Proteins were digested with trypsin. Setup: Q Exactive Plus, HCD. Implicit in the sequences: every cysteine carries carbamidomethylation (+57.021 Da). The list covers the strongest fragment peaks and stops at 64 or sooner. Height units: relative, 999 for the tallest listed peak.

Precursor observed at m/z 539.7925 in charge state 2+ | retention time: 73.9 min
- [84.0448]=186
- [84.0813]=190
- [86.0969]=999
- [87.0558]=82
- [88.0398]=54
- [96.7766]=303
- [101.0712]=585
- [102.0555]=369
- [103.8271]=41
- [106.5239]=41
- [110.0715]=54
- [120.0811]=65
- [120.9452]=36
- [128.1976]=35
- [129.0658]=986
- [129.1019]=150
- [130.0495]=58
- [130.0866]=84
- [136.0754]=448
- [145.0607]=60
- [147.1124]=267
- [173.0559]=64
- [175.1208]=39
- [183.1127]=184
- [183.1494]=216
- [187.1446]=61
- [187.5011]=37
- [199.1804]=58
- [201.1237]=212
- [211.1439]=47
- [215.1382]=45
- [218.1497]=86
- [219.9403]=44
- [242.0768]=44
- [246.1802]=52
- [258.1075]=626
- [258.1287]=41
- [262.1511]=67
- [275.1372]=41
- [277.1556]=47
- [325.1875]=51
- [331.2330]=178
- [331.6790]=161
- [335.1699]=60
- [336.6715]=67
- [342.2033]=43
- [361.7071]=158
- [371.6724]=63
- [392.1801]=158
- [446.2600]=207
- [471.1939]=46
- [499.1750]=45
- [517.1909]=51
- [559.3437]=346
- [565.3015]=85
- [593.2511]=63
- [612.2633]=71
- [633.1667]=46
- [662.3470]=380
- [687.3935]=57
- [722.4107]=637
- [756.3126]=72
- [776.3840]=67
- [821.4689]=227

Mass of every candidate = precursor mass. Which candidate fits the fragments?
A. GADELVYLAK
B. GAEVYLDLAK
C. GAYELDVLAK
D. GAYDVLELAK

B = GAEVYLDLAK. In terms of matched b and y ions, the counts are 4 for A, 10 for B, 4 for C and 4 for D.

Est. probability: 99%
Assigned peaks: 147.1124 (y1), 218.1497 (y2), 331.2330 (y3), 446.2600 (y4), 559.3437 (y5), 722.4107 (y6), 361.7071 (y6^2+), 821.4689 (y7), 129.0658 (b2), 258.1075 (b3), 129.1019 (y1-H2O), 130.0866 (y1-NH3), 201.1237 (y2-NH3), 101.0712 (a2), 277.1556 (int(YL)), 342.2033 (int(LDL)), 392.1801 (int(EVY)), 84.0448 (immonium E-H2O), 84.0813 (immonium K-NH3), 86.0969 (immonium L/I), 88.0398 (immonium D), 102.0555 (immonium E), 136.0754 (immonium Y)